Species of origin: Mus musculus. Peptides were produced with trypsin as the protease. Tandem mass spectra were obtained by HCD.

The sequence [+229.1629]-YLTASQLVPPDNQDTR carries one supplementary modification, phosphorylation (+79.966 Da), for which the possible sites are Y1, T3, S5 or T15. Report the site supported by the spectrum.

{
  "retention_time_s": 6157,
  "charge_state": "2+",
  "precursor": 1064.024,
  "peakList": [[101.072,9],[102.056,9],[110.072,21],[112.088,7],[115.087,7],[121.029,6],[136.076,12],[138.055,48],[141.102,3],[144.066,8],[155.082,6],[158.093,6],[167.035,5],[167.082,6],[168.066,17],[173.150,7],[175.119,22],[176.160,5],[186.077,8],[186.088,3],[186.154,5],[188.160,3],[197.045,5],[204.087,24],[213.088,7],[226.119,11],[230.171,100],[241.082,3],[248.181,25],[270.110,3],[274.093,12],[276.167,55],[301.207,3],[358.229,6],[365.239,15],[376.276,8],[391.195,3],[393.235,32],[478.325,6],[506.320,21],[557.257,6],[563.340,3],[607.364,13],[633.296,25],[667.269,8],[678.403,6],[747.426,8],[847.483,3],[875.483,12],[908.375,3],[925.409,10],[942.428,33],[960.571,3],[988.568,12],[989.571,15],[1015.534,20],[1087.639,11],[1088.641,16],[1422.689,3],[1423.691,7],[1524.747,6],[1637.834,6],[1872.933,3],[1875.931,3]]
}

Placement on S5 fits b3 at 607.364 and b4 at 678.403; placement on T3 does not. Localization to S5 is in line with b1 at 393.235, b2 at 506.320 and b3 at 607.364; localization to Y1 is not. Supporting ion data: y2 at 276.167, y5 at 633.296 and y8 at 942.428. Fit: S5, not T15. The peptide is [+229.1629]-YLTAS[+79.9663]QLVPPDNQDTR; the site is S5.

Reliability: almost certain
Peak annotations: [(101.072, "imm. Q"), (112.088, "imm. R-NH3"), (136.076, "imm. Y"), (158.093, "y1-NH3"), (175.119, "y1"), (230.171, "cleaved tag"), (276.167, "y2"), (365.239, "a1"), (391.195, "y3"), (393.235, "b1"), (478.325, "a2"), (506.320, "b2"), (607.364, "b3"), (633.296, "y5"), (667.269, "internal-PPDNQD"), (678.403, "b4"), (747.426, "b5-H3PO4"), (875.483, "b6-H3PO4"), (925.409, "y8-NH3"), (942.428, "y8"), (988.568, "b7-H3PO4"), (989.571, "b7-H3PO4 isotope"), (1087.639, "b8-H3PO4"), (1422.689, "y13-H3PO4")]